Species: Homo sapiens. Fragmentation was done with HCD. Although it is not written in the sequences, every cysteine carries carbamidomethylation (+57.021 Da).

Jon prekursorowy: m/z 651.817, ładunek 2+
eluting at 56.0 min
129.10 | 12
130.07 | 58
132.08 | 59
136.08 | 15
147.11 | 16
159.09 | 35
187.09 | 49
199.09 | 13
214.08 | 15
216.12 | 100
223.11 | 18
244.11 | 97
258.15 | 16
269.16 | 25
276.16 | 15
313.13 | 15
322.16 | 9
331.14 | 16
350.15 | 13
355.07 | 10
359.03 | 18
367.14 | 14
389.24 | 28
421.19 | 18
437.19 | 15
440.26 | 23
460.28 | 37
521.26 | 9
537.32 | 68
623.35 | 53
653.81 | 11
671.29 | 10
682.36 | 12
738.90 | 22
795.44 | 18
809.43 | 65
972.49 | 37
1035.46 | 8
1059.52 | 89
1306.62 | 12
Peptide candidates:
1) GWSYWYALEK: 99%
PTMs: none; Formula: C65H83N13O16; Monoisotopic mass: 1301.6081 Da; Bond coverage: 8 of 9; Residues whose order the peaks leave open: G1-W2
Identified fragments:
129.10 | 12 "y1-H2O"
130.07 | 58 "?"
132.08 | 59 "?"
136.08 | 15 "imm. Y"
147.11 | 16 "y1"
159.09 | 35 "imm. W"
187.09 | 49 "?"
199.09 | 13 "?"
214.08 | 15 "?"
216.12 | 100 "a2"
223.11 | 18 "?"
244.11 | 97 "b2"
258.15 | 16 "y2-H2O"
269.16 | 25 "?"
276.16 | 15 "y2"
313.13 | 15 "b3-H2O"
322.16 | 9 "int. YW-CO"
331.14 | 16 "b3"
350.15 | 13 "int. YW"
355.07 | 10 "?"
359.03 | 18 "?"
367.14 | 14 "?"
389.24 | 28 "y3"
421.19 | 18 "int. WYA"
437.19 | 15 "int. WSY"
440.26 | 23 "?"
460.28 | 37 "y4"
521.26 | 9 "y8-H2O++"
537.32 | 68 "?"
623.35 | 53 "y5"
653.81 | 11 "?"
671.29 | 10 "?"
682.36 | 12 "?"
738.90 | 22 "?"
795.44 | 18 "?"
809.43 | 65 "y6"
972.49 | 37 "y7"
1035.46 | 8 "?"
1059.52 | 89 "y8"
1306.62 | 12 "?"